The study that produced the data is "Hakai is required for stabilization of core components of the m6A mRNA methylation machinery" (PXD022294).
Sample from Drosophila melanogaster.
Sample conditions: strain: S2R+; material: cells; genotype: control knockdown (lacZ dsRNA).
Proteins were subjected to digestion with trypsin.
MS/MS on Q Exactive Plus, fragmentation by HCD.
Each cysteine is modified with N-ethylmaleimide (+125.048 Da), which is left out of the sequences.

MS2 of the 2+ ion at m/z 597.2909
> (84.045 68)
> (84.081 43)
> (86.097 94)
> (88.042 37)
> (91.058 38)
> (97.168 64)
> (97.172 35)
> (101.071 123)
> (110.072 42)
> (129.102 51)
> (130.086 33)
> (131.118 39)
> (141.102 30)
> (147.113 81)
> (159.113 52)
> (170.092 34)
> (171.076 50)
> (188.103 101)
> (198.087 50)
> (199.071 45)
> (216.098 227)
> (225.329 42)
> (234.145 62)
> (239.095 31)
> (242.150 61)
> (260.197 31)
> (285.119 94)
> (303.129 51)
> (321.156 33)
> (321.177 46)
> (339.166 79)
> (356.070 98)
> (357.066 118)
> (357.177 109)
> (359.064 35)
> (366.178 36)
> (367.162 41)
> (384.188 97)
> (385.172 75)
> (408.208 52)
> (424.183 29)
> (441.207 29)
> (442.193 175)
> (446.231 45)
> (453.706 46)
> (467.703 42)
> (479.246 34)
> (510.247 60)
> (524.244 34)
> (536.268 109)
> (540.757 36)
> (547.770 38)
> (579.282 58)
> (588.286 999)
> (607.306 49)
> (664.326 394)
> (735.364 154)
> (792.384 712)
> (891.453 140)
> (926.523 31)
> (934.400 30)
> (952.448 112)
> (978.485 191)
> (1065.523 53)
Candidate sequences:
* QSSVGAGAGASSSK [99%]
Calculated mass: 1192.5684 Da; Mass error: -1.0 ppm; Backbone bonds with an ion: 13 of 13; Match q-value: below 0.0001; Order taken from the database: none
Identified fragments: 84.045 = imm. Q-NH3; 84.081 = imm. K-NH3; 101.071 = a(1); 129.102 = y(1)-H2O; 130.086 = y(1)-NH3; 147.113 = y(1); 188.103 = a(2); 198.087 = b(2)-H2O; 199.071 = b(2)-NH3; 216.098 = b(2); 234.145 = y(2); 285.119 = b(3)-H2O; 303.129 = b(3); 321.177 = y(3); 384.188 = b(4)-H2O; 385.172 = b(4)-NH3; 408.208 = y(4); 441.207 = b(5)-H2O; 442.193 = b(5)-NH3; 446.231 = y(11)++; 479.246 = y(5); 536.268 = y(6); 588.286 = p-H2O++; 607.306 = y(7); 664.326 = y(8); 735.364 = y(9); 792.384 = y(10); 891.453 = y(11); 978.485 = y(12); 1065.523 = y(13)